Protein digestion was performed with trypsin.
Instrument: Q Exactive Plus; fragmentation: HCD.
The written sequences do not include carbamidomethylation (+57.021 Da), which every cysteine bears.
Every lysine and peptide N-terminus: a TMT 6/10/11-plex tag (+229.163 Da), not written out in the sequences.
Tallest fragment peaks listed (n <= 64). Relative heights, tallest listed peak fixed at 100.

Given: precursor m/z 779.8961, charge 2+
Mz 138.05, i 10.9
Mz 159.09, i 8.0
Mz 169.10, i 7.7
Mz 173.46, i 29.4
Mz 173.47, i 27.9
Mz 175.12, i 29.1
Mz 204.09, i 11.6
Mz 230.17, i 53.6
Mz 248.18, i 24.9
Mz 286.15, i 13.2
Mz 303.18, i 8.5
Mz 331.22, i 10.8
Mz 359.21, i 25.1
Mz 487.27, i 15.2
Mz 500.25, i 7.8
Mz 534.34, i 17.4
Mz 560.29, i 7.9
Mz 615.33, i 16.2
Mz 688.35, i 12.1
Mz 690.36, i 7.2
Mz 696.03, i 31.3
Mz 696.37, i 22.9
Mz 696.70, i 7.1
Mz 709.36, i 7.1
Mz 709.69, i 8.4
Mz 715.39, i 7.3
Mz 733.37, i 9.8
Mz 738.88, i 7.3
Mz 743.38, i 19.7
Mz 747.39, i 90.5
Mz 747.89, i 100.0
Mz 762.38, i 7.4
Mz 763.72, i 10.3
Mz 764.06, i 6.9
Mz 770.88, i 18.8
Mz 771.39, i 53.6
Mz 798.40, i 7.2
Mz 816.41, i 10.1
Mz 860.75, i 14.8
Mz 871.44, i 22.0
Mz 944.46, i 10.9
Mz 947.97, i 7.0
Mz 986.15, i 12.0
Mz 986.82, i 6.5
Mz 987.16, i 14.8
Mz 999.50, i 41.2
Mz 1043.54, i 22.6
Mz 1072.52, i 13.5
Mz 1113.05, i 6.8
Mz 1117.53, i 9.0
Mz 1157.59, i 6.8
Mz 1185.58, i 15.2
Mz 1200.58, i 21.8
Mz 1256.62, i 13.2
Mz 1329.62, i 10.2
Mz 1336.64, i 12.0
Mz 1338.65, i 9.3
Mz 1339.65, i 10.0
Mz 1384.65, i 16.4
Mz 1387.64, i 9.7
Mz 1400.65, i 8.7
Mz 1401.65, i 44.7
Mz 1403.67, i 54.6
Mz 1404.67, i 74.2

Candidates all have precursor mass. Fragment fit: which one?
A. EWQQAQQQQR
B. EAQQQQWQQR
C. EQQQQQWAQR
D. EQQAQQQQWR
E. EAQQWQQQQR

Answer: C (EQQQQQWAQR). Matched b and y ion counts: 5 for A, 5 for B, 16 for C, 7 for D and 5 for E.

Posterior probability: 0.99
Annotated peaks: 175.12 (y1), 303.18 (y2), 560.29 (y4), 688.35 (y5), 816.41 (y6), 944.46 (y7), 1072.52 (y8), 1200.58 (y9), 359.21 (b1), 487.27 (b2), 615.33 (b3), 743.38 (b4), 871.44 (b5), 999.50 (b6), 1185.58 (b7), 1256.62 (b8), 286.15 (y2-NH3), 331.22 (a1), 715.39 (a4), 1157.59 (a7), 770.88 (parent-H2O²⁺), 771.39 (parent-NH3²⁺), 159.09 (Imm-W), 230.17 (intact tag)